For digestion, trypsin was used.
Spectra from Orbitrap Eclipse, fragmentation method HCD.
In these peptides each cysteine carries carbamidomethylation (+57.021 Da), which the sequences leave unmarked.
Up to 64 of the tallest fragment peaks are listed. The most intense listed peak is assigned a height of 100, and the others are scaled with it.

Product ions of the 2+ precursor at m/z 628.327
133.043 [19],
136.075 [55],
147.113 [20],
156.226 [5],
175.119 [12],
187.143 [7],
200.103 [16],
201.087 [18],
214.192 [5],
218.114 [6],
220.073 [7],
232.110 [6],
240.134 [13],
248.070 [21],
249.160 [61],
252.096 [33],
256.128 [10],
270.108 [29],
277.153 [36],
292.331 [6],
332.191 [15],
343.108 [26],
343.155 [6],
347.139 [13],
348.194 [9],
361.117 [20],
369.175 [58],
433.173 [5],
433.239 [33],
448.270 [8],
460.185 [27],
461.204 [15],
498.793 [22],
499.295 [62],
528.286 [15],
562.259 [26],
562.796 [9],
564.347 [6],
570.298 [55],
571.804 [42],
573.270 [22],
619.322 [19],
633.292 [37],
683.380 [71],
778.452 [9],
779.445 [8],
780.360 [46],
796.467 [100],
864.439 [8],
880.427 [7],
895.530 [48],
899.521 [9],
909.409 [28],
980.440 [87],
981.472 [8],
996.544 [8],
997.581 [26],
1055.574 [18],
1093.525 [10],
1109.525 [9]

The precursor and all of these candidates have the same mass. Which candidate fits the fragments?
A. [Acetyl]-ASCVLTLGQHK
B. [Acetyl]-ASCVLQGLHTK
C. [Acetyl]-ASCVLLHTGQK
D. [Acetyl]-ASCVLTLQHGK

(C)
Tally of matched b and y ions: 13 for A, 13 for B, 17 for C and 13 for D.

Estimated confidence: 0.99
Peak assignments:
133.043,imm(C(cam))
147.113,y1
201.087,b2
220.073,internal-SC-CO
248.070,internal-SC
332.191,y3
343.108,b3-H2O
347.139,internal-SCV
361.117,b3
433.239,y4
448.270,y8^2
460.185,b4
528.286,y9^2
562.796,y10-H2O^2
570.298,y5
571.804,y10^2
573.270,b5
619.322,parent-H2O^2
683.380,y6
778.452,y7-H2O
779.445,y7-NH3
796.467,y7
895.530,y8
981.472,b9
1055.574,y9
1109.525,b10
Likely co-fragmented peptide: YLAEFATGNDR (2+, m/z 628.80): y1 175.119, b2 277.153, b3 348.194, y5 562.259, y6 633.292, y7 780.360, y8 909.409, y9 980.440, y10 1093.525